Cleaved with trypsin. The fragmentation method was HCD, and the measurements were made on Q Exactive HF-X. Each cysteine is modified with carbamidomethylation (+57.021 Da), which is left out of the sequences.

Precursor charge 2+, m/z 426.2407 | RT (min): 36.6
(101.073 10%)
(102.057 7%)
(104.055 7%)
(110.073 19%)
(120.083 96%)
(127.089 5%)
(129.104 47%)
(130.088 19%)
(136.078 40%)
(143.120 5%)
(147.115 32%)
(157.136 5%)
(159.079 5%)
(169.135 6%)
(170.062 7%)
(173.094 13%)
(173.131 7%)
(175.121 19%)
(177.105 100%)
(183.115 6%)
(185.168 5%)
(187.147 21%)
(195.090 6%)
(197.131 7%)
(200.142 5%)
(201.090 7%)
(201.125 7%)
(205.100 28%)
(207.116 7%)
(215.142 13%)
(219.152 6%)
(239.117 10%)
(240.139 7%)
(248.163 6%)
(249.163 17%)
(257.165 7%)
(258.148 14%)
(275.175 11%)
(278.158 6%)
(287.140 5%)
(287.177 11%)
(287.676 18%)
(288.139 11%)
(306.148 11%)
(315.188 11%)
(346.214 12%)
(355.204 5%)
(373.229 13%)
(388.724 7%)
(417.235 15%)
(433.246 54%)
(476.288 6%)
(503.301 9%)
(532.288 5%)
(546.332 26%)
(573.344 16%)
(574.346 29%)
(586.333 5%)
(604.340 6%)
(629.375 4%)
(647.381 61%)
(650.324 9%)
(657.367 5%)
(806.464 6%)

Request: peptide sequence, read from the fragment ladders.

For precursor m/z 426.2407 and charge 2+: neutral mass 850.467 Da.

y ladder from the C-terminus, baseline water + proton = 19.018:
y1 147.115: +128.097 = K
y2 275.175: +128.060 = Q
y3 346.214: +71.039 = A
y4 433.246: +87.032 = S
y5 546.332: +113.086 = L/I
y6 647.381: +101.049 = T
Going from the last y ion to the whole peptide (MH+): 204.09 = a gap that may be F + G (this step gives no order)

b series (read from the N-terminus; start 1.007, a proton):
b2 205.100: +204.093 = a gap that may be F + G (this step gives no order)
b3 306.148: +101.048 = T

From these steps alone: <204.093>TLSAQK. Mass does not tell L from I, so L stands for either.

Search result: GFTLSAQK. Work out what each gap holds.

GF accounts for the 204.093 gap (calc. 204.090).
Calculated mass 850.455 Da; observed 850.467 Da.

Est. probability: 0.99
Peak identities: imm(Q) = 101.073, imm(F) = 120.083, y1-H2O = 129.104, y1-NH3 = 130.088, y1 = 147.115, int SA = 159.079, int LS-CO = 173.131, a2 = 177.105, int LS-H2O = 183.115, int TL-CO = 187.147, int TL-H2O = 197.131, int LS = 201.125, b2 = 205.100, int TL = 215.142, y2-H2O = 257.165, y2-NH3 = 258.148, y2 = 275.175, int SAQ = 287.140, b3-H2O = 288.139, b3 = 306.148, y6-H2O 2+ = 315.188, y3 = 346.214, y7-H2O 2+ = 388.724, precursor-H2O 2+ = 417.235, y4 = 433.246, y5 = 546.332, y6-H2O = 629.375, y6 = 647.381